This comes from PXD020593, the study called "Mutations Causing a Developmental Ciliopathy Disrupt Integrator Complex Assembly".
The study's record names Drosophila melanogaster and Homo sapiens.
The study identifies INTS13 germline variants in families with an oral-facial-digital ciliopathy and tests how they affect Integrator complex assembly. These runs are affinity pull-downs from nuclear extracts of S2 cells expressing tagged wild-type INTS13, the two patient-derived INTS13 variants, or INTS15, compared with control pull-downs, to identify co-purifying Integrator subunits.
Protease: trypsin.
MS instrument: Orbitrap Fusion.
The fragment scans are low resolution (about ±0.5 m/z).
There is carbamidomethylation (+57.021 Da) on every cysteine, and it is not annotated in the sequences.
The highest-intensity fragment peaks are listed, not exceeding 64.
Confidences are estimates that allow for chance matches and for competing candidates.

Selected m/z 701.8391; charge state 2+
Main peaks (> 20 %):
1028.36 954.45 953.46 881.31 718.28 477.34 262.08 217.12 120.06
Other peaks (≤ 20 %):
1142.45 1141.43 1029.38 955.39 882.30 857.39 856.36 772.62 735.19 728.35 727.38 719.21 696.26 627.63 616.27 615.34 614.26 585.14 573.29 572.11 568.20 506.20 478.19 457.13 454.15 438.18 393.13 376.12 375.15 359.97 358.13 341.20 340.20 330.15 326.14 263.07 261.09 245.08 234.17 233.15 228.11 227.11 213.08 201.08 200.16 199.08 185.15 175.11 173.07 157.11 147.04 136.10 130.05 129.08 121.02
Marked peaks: 129.08 y1-H2O, 136.10 imm(Y), 147.04 y1, 234.17 a2, 245.08 b2-NH3 or y2-NH3, 262.08 y2 or b2, 358.13 b3-NH3, 375.15 b3, 393.13 y3, 506.20 y4, 718.28 y6, 719.21 y6 M+1, 881.31 y7, 882.30 y7 M+1, 1028.36 y8, 1029.38 y8 M+1, 1141.43 b9 or y9
Matches: {"FNIFYPDLMDK": "99%"}
Calculated mass: 1401.6639 Da | Error: -0.2 ppm | Intensity explained: 43% | Bond coverage: 6 of 10 | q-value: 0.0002 | Precursor neutral mass: 1401.664 Da